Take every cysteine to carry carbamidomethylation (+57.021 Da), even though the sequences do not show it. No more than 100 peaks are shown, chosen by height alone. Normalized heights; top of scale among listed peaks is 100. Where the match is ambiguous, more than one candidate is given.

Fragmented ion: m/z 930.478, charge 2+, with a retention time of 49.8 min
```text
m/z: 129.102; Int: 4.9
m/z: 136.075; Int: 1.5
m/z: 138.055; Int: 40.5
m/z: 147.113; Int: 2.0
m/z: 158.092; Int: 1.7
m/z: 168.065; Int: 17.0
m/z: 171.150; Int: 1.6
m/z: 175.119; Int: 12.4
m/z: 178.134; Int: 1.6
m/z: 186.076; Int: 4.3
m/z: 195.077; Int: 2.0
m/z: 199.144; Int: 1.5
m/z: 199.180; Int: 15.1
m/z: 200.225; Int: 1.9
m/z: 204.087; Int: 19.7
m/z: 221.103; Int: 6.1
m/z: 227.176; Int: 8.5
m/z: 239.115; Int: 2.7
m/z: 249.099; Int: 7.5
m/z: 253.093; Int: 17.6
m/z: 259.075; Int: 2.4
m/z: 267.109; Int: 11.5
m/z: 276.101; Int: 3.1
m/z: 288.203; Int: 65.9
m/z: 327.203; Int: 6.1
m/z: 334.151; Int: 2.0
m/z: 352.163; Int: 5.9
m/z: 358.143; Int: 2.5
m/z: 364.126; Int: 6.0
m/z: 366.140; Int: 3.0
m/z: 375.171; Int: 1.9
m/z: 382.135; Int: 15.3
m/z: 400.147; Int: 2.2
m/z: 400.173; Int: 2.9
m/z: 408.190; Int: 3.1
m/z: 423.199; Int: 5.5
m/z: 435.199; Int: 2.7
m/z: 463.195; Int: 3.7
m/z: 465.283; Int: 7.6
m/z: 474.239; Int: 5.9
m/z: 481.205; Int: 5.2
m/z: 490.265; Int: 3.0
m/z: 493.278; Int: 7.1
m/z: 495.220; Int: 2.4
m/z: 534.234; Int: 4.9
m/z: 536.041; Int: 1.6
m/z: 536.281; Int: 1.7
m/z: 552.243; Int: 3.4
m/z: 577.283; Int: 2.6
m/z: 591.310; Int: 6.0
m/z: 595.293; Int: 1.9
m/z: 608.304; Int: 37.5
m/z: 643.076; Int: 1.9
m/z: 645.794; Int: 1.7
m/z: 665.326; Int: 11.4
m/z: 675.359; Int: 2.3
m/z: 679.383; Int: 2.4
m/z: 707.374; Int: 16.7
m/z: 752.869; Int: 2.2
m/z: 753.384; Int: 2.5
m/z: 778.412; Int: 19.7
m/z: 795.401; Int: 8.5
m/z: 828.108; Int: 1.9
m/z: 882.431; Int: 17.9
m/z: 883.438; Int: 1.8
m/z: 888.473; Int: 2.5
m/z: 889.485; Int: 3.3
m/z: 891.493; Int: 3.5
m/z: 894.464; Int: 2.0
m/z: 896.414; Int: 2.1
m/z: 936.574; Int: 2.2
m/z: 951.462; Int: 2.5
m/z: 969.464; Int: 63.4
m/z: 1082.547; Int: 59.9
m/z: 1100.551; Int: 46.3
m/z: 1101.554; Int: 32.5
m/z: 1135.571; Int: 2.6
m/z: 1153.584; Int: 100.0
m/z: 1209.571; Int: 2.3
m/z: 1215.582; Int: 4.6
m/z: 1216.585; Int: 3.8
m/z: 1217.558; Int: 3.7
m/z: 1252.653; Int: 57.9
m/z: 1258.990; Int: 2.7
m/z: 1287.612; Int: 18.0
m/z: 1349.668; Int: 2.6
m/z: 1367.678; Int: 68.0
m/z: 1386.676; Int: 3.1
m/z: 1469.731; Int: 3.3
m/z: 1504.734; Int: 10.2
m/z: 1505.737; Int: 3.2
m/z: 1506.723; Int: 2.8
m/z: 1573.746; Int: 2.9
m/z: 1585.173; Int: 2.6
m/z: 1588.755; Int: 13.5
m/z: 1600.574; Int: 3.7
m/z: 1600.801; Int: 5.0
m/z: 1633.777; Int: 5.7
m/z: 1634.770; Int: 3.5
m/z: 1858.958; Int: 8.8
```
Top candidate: IIEHDVALSSGFTSDLR, 99%
Calculated monoisotopic mass: 1858.9425 Da | Share of listed intensity explained: 66% | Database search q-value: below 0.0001 | Precursor neutral mass: 1858.941 Da
Assignments: 158.092 [y1-17]; 175.119 [y1]; 199.180 [a2]; 227.176 [b2]; 239.115 [int EH-28]; 249.099 [int EH-18]; 253.093 [int HD]; 267.109 [int EH]; 288.203 [y2]; 352.163 [int HDV]; 364.126 [int EHD-18]; 382.135 [int EHD]; 423.199 [int HDVA]; 465.283 [a4]; 481.205 [int EHDV]; 490.265 [y4]; 493.278 [b4]; 495.220 [int IEHD]; 591.310 [y5]; 608.304 [b5]; 707.374 [b6]; 752.869 [y14(2+)]; 778.412 [b7]; 795.401 [y7]; 882.431 [y8]; 883.438 [y8 13C]; 891.493 [b8]; 951.462 [y9-18]; 969.464 [y9]; 1082.547 [y10]; 1135.571 [y11-18]; 1153.584 [y11]; 1252.653 [y12]; 1349.668 [y13-18]; 1367.678 [y13]; 1504.734 [y14]; 1505.737 [y14 13C]; 1633.777 [y15]; 1634.770 [y15 13C]

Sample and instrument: The origin of the sample is Schistosoma mansoni. Conditions of this sample: material: esophageal fragment; time: adult, 45 days after mouse infection. The digestion used trypsin.